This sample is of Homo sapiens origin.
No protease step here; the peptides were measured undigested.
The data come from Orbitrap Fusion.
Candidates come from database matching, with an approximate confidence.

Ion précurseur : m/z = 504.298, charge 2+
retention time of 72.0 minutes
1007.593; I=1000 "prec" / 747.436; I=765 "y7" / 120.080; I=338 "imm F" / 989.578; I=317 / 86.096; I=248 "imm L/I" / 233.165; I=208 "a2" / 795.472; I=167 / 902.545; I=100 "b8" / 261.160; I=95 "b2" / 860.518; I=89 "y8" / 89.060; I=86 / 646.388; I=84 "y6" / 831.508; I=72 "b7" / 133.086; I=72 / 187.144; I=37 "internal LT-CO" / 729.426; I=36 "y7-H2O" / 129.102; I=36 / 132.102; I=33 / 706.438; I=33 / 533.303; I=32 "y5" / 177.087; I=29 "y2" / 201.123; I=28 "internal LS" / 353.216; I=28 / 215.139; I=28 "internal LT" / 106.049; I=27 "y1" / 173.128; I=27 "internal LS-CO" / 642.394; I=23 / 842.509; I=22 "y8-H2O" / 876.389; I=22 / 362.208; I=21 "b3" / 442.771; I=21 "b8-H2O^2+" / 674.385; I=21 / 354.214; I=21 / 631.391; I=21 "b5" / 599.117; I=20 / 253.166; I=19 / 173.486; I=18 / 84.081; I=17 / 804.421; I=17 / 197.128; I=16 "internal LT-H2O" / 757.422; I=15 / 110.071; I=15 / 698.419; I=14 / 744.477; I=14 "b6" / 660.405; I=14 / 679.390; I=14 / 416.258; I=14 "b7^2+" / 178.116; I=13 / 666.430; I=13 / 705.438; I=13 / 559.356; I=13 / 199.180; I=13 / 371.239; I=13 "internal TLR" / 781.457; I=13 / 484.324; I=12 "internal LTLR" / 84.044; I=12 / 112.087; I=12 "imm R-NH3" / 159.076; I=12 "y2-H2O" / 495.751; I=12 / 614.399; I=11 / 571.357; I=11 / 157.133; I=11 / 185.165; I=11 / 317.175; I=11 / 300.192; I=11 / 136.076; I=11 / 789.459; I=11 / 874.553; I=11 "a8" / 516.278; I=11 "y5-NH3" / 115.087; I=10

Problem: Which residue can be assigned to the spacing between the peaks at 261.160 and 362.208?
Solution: For a gap of 101.048, the match is threonine (T), with residue mass 101.048.

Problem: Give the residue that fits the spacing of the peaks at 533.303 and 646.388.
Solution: Spacing 113.085 -> leucine or isoleucine (L/I), residue mass 113.084.

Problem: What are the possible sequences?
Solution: FLTLRLSAS
Confidence: 0.99
Alternative assignments: -